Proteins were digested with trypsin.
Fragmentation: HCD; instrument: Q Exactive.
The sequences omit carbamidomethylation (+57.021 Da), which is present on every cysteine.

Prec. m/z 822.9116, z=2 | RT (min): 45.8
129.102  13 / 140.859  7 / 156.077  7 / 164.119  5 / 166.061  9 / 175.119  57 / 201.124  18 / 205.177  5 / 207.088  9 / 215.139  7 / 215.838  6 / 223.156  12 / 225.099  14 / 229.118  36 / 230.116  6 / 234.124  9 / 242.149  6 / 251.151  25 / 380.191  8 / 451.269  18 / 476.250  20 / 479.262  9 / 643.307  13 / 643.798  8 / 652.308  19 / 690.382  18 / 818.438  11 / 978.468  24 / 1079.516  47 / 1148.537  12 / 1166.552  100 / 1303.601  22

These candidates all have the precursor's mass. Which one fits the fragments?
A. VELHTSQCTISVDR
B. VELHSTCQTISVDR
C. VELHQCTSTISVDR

B, sequence VELHSTCQTISVDR. Matched b and y ions by option: 9 for A, 11 for B and 8 for C.

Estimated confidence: 99%
Peak assignments: y10 (1166.55), y1 (175.12), y9 (1079.52), b2 (229.12), LH internal (251.15), y8 (978.47), y11 (1303.60), y4 (476.25), y11^2+ (652.31), a2 (201.12), y6 (690.38), a4 (451.27), HS internal (225.10), y11-18^2+ (643.31), LH-28 internal (223.16), y10-18 (1148.54), y7 (818.44), HS-18 internal (207.09), b4 (479.26), y11-17^2+ (643.80), ELH internal (380.19), TI internal (215.14)